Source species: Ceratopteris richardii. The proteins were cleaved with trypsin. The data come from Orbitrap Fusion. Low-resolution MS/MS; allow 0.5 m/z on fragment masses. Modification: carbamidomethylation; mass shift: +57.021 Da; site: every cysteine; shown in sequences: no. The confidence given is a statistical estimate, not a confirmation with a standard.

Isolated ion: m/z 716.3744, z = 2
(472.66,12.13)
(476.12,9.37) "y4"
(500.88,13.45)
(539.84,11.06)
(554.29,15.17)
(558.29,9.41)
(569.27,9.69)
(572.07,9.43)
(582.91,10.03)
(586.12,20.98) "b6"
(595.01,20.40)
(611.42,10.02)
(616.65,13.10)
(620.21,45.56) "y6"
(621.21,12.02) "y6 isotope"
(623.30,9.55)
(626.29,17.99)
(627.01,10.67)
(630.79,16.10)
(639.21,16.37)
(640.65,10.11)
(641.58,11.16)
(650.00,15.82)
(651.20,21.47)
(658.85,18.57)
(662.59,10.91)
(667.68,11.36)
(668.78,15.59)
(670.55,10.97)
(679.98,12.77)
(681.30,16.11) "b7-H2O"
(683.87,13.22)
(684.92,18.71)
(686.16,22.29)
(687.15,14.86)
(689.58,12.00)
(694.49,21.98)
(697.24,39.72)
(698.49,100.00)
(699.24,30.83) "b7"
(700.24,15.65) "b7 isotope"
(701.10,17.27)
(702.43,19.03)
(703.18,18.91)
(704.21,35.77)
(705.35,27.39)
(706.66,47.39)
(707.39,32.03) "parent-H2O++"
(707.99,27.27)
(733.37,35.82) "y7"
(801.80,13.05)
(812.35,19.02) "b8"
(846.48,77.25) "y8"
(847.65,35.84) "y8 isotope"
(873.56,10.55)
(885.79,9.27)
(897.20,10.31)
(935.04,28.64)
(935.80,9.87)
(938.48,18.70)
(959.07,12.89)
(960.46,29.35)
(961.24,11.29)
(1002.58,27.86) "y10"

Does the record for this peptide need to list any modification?
No, none.

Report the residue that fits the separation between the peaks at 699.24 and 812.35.
With a residue mass of 113.08, leucine or isoleucine (L/I) matches the gap of 113.11.

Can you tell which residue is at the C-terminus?
It is arginine (R).

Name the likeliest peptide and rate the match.
WGADGVIIGSAMVR
How sure: 0.99